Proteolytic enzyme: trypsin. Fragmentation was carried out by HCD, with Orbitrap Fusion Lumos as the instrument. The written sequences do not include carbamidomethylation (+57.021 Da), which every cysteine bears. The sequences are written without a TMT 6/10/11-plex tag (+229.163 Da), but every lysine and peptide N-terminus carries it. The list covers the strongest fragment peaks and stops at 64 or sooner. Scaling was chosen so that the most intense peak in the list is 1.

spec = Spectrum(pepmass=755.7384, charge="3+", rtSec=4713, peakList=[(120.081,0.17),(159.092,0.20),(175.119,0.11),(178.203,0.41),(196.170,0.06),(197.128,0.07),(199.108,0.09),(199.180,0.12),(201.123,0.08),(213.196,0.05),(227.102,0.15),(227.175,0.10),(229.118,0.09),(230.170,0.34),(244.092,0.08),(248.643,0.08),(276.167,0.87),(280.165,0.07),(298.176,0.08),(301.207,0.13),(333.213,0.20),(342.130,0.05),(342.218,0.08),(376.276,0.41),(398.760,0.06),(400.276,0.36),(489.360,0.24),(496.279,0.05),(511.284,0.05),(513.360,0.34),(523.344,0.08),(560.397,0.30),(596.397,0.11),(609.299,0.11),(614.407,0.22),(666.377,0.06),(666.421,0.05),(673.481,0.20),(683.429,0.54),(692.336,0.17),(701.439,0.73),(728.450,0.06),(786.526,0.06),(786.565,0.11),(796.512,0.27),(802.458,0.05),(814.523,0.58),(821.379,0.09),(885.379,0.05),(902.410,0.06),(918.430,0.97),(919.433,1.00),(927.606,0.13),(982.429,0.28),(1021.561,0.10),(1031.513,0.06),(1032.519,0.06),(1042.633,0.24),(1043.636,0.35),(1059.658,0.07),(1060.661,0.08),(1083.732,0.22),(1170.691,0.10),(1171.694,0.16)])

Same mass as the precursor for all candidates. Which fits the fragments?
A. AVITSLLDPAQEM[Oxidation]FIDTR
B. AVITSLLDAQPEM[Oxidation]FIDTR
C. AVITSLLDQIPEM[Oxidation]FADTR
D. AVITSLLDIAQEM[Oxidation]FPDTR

C, AVITSLLDQIPEM[Oxidation]FADTR. Matched b and y ions: 10 for A, 10 for B, 14 for C and 10 for D.

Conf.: 99%
Peak assignments:
y1	175.119
y2	276.167
y5	609.299
y7	885.379
y8	982.429
b1	301.207
b2	400.276
b3	513.360
b4	614.407
b5	701.439
b6	814.523
b7	927.606
b8	1042.633
b9	1170.691
y6-CH4SO	692.336
y7-CH4SO	821.379
y8-CH4SO	918.430
y9-CH4SO	1031.513
b4-H2O	596.397
b5-H2O	683.429
b6-H2O	796.512
a6	786.526
internal-PE-CO	199.108
internal-LL-CO	199.180
internal-SL	201.123
internal-PE	227.102
internal-LL	227.175
internal-LD	229.118
internal-DQ	244.092
Imm-F	120.081
whole tag	230.170
y8-CH4SO iso1	919.433
y9-CH4SO iso1	1032.519